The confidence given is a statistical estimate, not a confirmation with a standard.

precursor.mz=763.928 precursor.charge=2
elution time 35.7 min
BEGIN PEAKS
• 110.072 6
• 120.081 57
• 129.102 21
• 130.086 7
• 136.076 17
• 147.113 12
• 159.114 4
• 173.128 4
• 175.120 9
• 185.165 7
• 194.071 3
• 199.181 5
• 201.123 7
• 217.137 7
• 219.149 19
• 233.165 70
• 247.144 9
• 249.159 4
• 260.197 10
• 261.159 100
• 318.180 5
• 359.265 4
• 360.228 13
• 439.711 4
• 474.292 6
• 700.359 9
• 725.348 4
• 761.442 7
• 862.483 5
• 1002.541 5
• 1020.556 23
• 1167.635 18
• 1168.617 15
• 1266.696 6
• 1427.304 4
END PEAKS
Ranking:
* LFVFGTTSTVDVIK, secure
Modifications: none; Matched intensity: 80%; Organism: Anncaliia algerae; Observed mass: 1525.841 Da; Stretches of unproven order: L1-F2, G5-T6, S8-V10
Peak assignments: y1 at 147.113 | y2 at 260.197 | y3 at 359.265 | y4 at 474.292 | y7 at 761.442 | y8 at 862.483 | y10 at 1020.556 | y11 at 1167.635 | y12 at 1266.696 | b2 at 261.159 | b3 at 360.228 | y1-H2O at 129.102 | y1-NH3 at 130.086 | y10-H2O at 1002.541 | a2 at 233.165 | internal TV-CO at 173.128 | internal TV at 201.123 | internal FV-CO at 219.149 | internal FV at 247.144 | F immonium at 120.081

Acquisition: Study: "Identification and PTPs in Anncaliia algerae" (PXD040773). Sample species: Anncaliia algerae. Experimental condition: material: purified polar tubes from germinated spores; extract: sequential extract: 2.5% SDS, then 2.5% SDS with 100 mM DTT. Digestion protease: trypsin. Precursors were fragmented using HCD; instrument: Q Exactive HF.